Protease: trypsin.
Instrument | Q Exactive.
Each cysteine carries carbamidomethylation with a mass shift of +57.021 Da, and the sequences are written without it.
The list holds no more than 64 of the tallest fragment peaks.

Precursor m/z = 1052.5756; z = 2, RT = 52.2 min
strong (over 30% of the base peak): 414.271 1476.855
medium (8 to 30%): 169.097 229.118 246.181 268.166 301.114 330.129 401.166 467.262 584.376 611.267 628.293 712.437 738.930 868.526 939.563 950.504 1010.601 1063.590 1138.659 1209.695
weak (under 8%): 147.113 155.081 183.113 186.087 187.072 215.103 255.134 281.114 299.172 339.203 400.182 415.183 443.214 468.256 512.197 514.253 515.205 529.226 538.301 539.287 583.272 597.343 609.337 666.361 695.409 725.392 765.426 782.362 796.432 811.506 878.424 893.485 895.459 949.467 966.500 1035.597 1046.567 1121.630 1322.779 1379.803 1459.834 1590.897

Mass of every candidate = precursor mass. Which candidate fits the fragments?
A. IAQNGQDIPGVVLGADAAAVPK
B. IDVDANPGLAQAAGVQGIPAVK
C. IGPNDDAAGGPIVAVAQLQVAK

The answer is B. b and y ions with a match: 2 for A, 22 for B and 2 for C.

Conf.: 0.99
Interpreted peaks:
- 147.113: y(1)
- 155.081: internal-PG
- 169.097: internal-PA
- 186.087: internal-AN
- 187.072: internal-DA
- 215.103: internal-DV
- 229.118: b(2)
- 246.181: y(2)
- 268.166: internal-PGL
- 299.172: internal-QGI
- 301.114: internal-DAN
- 330.129: internal-DVD
- 339.203: internal-PGLA
- 400.182: internal-VDAN
- 401.166: internal-DVDA
- 414.271: y(4)
- 443.214: b(4)
- 467.262: internal-PGLAQ
- 514.253: b(5)
- 538.301: internal-PGLAQA
- 584.376: y(6)
- 611.267: b(6)-NH3
- 628.293: b(6)
- 695.409: y(7)-NH3
- 712.437: y(7)
- 738.930: y(16)++
- 782.362: b(8)
- 811.506: y(8)
- 868.526: y(9)
- 878.424: b(9)-NH3
- 895.459: b(9)
- 939.563: y(10)
- 949.467: b(10)-NH3
- 1010.601: y(11)
- 1121.630: y(12)-NH3
- 1138.659: y(12)
- 1209.695: y(13)
- 1322.779: y(14)
- 1379.803: y(15)
- 1459.834: y(16)-NH3
- 1476.855: y(16)
- 1590.897: y(17)